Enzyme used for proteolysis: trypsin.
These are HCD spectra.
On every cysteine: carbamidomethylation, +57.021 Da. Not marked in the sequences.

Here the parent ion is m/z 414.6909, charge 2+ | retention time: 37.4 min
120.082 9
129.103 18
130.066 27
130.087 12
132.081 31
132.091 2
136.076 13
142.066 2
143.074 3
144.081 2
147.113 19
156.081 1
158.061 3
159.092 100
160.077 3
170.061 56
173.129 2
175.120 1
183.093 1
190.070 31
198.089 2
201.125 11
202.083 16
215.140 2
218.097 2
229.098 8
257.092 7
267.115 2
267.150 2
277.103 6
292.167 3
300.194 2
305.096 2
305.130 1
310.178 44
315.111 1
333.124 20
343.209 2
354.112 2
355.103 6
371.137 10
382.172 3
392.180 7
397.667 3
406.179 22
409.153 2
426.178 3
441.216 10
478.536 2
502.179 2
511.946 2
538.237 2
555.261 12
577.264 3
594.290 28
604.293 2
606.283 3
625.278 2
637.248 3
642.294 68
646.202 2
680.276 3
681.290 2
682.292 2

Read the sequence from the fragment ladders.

For precursor m/z 414.6909 and charge 2+: neutral mass 827.367 Da.

From a start of water plus a proton (19.018), the y ions read from the C-terminal end:
y1 147.113: +128.095 = K
y2 310.178: +163.065 = Y
y3 441.216: +131.038 = M
y4 555.261: +114.045 = N
y5 642.294: +87.033 = S
Mass difference, last y ion to MH+: 186.08 = W

Record: peptide WSNMYK, matched; mass 827.364 Da, calculated.

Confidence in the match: confident
Ion assignments: 129.103 -> y1-H2O, 130.087 -> y1-NH3, 136.076 -> imm. Y, 147.113 -> y1, 159.092 -> imm. W, 202.083 -> int SN, 292.167 -> y2-H2O, 310.178 -> y2, 315.111 -> int SNM-H2O, 333.124 -> int SNM, 371.137 -> b3-NH3, 406.179 -> parent-NH3^2, 409.153 -> int NMY, 441.216 -> y3, 502.179 -> b4-NH3, 538.237 -> y4-NH3, 555.261 -> y4, 642.294 -> y5